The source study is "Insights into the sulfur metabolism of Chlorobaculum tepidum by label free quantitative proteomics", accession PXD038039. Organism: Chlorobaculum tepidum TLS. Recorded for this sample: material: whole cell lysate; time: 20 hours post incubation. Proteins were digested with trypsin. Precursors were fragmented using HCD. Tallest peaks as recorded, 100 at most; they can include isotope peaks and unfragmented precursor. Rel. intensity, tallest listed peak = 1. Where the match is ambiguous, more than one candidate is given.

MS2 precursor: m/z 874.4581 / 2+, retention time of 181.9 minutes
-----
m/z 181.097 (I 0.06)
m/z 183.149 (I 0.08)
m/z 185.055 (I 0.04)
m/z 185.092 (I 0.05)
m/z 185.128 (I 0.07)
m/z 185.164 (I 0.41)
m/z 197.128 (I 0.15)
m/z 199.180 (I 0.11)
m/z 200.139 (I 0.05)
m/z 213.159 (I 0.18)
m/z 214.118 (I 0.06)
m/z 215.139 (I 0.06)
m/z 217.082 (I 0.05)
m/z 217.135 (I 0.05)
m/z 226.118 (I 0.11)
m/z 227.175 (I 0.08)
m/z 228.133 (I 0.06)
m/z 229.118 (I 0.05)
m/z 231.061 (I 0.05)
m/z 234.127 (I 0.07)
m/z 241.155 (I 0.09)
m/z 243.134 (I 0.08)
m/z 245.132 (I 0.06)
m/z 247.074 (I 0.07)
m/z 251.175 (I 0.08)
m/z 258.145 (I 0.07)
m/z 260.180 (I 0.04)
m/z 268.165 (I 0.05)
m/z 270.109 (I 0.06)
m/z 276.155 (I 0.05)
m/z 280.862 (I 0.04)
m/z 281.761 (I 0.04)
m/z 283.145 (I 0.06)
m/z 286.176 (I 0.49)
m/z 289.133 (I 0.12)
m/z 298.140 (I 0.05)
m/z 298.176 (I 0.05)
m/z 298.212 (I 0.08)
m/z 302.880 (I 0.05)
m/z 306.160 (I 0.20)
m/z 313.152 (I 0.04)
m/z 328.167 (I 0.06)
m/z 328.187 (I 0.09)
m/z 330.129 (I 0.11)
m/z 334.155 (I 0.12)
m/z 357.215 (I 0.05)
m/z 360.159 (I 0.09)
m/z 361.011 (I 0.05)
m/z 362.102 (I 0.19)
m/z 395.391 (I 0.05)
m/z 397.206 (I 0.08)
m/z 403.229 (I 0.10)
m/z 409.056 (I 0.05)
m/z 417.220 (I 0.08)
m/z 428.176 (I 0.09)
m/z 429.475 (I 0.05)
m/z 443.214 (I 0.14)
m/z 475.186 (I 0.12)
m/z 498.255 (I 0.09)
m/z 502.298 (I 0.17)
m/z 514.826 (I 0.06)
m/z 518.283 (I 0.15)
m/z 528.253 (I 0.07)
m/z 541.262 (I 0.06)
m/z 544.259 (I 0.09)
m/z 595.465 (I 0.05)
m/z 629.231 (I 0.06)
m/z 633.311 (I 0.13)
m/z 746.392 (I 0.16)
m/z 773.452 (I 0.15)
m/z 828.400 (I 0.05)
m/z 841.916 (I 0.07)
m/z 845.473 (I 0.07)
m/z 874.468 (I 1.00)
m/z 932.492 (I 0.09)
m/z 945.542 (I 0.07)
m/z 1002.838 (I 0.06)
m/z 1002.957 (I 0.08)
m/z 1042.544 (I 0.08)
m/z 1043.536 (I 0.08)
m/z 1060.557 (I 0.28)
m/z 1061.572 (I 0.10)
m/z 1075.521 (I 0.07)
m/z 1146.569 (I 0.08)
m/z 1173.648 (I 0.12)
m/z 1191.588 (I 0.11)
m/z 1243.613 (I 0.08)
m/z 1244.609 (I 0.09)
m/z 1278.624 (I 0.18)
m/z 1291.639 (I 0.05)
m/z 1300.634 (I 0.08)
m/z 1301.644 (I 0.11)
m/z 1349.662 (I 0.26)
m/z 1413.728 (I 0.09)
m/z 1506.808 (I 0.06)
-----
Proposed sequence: TALIASMQSVLDELEK
Estimated confidence: fairly high, 95%
Monoisotopic mass: 1746.9074 Da | Intensity explained: 24% | Bond coverage: 10 of 15 | From protein: Chromosome partition protein Smc (smc, Q8KBS6) | Position in protein: 750-765 | Organism: Chlorobaculum tepidum | Order taken from the database: T1-L3, S9-V10, E13-L14, E15-K16
Labelled peaks:
y2-H2O: 258.145
b3-H2O: 268.165
y2: 276.155
b3: 286.176
int. ALI: 298.212
int. VLD: 328.187
y4: 518.283
y5: 633.311
y6: 746.392
y8: 932.492
y9-H2O: 1042.544
y9-NH3: 1043.536
y9: 1060.557
y10: 1191.588
y11: 1278.624
y12: 1349.662